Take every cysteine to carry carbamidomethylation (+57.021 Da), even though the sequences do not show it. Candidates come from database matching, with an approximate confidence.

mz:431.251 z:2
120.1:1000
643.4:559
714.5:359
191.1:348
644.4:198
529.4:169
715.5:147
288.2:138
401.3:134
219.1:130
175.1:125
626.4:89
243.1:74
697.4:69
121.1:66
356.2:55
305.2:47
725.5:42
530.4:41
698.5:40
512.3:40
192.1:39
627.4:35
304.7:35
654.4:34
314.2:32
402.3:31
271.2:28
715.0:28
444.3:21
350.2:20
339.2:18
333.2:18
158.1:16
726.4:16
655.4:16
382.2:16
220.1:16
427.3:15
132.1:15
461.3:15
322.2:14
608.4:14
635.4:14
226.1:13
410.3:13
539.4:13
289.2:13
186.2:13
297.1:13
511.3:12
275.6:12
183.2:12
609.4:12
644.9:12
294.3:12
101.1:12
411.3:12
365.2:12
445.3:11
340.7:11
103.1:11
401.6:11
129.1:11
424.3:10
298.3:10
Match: FANQIIR
Conf.: 99%
Next best: none
Modified residues: none
Calculated mass: 860.4868 Da
Matched intensity: 55%
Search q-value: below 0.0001
Precursor neutral mass: 860.487 Da
Fragment assignments: 175.1 y1 | 191.1 a2 | 219.1 b2 | 271.2 y2-NH3 | 288.2 y2 | 305.2 a3 | 401.3 y3 | 444.3 b4-NH3 | 512.3 y4-NH3 | 529.4 y4 | 530.4 y4 13C | 626.4 y5-NH3 | 627.4 y5-NH3 13C | 643.4 y5 | 644.4 y5 13C | 697.4 y6-NH3 | 698.5 y6-NH3 13C | 714.5 y6

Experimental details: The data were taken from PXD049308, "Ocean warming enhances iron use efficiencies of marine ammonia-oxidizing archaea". This sample is of Nitrosopumilus maritimus SCM1 origin. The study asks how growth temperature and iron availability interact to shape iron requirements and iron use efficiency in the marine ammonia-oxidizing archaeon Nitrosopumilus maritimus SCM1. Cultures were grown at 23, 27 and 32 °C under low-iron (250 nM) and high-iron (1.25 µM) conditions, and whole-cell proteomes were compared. The sample: strain: SCM1; material: whole cells; medium: trace metal clean medium with 1 mM ammonia. The peptides come from proteins digested with trypsin. Acquisition instrument: Orbitrap Fusion. Fragment masses are of low resolution, good to about 0.5 m/z.